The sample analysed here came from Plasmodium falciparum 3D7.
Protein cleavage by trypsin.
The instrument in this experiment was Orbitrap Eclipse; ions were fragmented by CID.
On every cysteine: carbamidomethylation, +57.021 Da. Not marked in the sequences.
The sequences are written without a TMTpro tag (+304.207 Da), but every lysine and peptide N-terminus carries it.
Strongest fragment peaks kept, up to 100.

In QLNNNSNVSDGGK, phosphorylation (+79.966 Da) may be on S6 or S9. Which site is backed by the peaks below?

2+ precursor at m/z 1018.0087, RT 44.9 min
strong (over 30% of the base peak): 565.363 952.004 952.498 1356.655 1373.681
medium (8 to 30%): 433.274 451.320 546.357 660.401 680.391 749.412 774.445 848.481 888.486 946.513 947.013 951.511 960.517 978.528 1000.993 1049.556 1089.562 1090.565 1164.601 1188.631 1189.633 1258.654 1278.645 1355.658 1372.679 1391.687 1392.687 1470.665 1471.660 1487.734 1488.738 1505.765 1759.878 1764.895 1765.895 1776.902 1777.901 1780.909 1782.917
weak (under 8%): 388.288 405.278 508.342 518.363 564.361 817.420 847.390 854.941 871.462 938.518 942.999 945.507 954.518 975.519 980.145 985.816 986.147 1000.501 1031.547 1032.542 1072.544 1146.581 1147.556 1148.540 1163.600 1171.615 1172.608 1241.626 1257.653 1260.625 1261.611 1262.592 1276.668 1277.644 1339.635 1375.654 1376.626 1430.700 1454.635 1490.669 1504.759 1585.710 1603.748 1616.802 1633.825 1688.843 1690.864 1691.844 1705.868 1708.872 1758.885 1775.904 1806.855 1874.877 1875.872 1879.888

Compatible with y5 at 847.390, b7 at 1089.562 and b8 at 1188.631: S9. Not compatible: S6. The site is S9, and the peptide is written QLNNNSNVS(+79.97)DGGK.

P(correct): 99%
Peak annotations: y1 (451.320), y2 (508.342), y3 (565.363), y4 (680.391), y5 (847.390), b1 (433.274), b2 (546.357), b3 (660.401), b4 (774.445), b5 (888.486), b6 (975.519), b7 (1089.562), b8 (1188.631), b10 (1470.665), y5-H3PO4 (749.412), y6-H3PO4 (848.481), y8-H3PO4 (1049.556), y9-H3PO4 (1163.600), y10-H3PO4 (1277.644), y11-H3PO4 (1391.687), y11-H2O (1471.660), y12-H3PO4 (1504.759), y12-NH3 (1585.710), b5-NH3 (871.462), b7-NH3 (1072.544), b8-NH3 (1171.615), b9-H3PO4 (1257.653), b10-H3PO4 (1372.679), a1 (405.278), a2 (518.363), b8-NH3 iso1 (1172.608)